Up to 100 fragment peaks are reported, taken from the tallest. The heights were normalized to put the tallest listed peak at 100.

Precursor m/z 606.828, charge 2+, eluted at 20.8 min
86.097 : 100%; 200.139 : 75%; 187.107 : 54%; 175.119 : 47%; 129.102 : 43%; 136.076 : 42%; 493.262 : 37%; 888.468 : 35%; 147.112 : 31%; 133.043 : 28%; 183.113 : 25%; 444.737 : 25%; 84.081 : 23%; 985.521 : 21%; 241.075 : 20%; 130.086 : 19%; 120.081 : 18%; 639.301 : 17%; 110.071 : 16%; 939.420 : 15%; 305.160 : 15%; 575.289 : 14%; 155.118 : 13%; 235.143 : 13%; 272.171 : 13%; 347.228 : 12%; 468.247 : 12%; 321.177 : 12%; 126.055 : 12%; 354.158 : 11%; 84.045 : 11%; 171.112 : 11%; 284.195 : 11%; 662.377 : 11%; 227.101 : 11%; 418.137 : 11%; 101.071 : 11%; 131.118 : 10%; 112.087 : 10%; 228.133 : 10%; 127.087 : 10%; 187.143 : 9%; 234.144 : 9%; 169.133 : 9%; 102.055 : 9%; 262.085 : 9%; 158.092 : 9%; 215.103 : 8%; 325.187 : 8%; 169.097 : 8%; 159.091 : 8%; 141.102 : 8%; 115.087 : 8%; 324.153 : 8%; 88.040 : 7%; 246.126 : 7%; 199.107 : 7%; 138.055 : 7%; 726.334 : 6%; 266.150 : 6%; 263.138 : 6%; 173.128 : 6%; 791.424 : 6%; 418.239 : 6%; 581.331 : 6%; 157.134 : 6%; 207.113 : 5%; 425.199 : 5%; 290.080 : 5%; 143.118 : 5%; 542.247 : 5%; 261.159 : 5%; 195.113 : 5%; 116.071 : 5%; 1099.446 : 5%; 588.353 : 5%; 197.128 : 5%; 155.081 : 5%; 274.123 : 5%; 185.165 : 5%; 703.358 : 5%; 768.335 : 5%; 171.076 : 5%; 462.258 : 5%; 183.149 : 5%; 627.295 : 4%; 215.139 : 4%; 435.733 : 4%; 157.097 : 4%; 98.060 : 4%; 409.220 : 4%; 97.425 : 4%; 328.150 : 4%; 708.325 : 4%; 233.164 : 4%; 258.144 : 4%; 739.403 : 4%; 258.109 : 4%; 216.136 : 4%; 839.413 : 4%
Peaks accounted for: y1 +K at 147.11, y3 +SL at 347.23, y4 +D at 462.26, y6 +TV at 662.38, y7 +E at 791.42, y8 +P at 888.47, y8++ at 444.74, y9 +P at 985.52, y9++ at 493.26, b2 +NL at 228.13, b3 +P at 325.19, y1-H2O at 129.10, y1-NH3 at 130.09, y8-H2O++ at 435.73, a2 at 200.14, int PPE at 324.15, int PET at 328.15, int PPET at 425.20, int PETVD at 542.25, int PPETVD at 639.30, Imm-E-H2O at 84.05, Imm-K-NH3 at 84.08, Imm-L/I at 86.10, Imm-D at 88.04, Imm-E at 102.06
First choice: NLPPETVDSLK, probability 0.98
PTMs: none
Protein's organism: Homo sapiens
Neutral mass: 1211.641 Da
Peptide ends: one end was not made by the enzyme
Stretches of unproven order: N1-L2, T6-V7, S9-L10

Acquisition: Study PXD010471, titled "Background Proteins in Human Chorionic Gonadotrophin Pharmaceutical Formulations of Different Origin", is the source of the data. Sample organism: Homo sapiens. The proteins had been digested by trypsin. Measured on Q Exactive (HCD).